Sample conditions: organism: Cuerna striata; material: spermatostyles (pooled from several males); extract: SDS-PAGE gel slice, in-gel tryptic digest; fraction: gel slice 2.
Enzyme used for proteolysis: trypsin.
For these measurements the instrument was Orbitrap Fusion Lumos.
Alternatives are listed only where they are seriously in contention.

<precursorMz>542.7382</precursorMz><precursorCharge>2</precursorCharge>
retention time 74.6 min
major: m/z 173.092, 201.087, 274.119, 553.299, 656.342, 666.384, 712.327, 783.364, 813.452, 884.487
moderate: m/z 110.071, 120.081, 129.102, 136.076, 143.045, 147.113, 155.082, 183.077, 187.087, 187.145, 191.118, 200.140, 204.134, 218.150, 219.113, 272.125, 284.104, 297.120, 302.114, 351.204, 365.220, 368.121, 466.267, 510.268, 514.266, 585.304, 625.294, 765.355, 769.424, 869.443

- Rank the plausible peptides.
  * DWASDFTSR, probability 99%

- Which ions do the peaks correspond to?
  120.08 (F immonium) | 274.12 (a2) | 284.10 (b2-H2O) | 302.11 (b2) | 510.27 (y4) | 625.29 (y5) | 712.33 (y6) | 765.36 (y7-H2O) | 783.36 (y7)
Probable second peptide in the scan: AEAFLSTFAK [z=2] - 147.11 (y1) | 201.09 (b2) | 218.15 (y2) | 272.13 (b3) | 365.22 (y3) | 466.27 (y4) | 553.30 (y5) | 666.38 (y6) | 813.45 (y7) | 884.49 (y8)